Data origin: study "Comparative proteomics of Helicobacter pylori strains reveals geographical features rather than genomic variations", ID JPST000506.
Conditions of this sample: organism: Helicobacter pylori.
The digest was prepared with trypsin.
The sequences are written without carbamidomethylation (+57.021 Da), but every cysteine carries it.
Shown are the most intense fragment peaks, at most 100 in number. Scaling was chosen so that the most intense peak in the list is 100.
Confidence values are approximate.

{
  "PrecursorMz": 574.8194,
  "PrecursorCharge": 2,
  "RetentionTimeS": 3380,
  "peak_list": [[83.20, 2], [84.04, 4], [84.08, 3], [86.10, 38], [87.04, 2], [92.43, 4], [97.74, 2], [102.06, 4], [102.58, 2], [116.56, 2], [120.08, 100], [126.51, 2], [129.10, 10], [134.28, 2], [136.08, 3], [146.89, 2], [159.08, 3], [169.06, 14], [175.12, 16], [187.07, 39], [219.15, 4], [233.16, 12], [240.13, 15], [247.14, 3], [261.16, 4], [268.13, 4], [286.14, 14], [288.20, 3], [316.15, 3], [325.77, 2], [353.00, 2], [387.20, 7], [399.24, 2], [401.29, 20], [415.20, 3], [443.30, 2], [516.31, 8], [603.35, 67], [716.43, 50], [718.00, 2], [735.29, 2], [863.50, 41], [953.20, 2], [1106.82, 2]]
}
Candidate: EGVFLSDLLR, secure, 99%
PTMs: none | Precursor error: +0.5 ppm | Bond coverage: 8 of 9 | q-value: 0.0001
Matched peaks: 120.08 is imm(F); 603.35 is y5; 716.43 is y6; 863.50 is y7; 187.07 is b2; 86.10 is imm(L/I); 401.29 is y3; 175.12 is y1; 286.14 is b3; 169.06 is b2-18; 233.16 is internal FL-28; 516.31 is y4; 102.06 is a1; 268.13 is b3-18; 261.16 is internal FL; 84.04 is imm(E-18); 219.15 is internal VF-28; 316.15 is internal LSD; 415.20 is b4-18; 159.08 is a2; 288.20 is y2; 247.14 is internal VF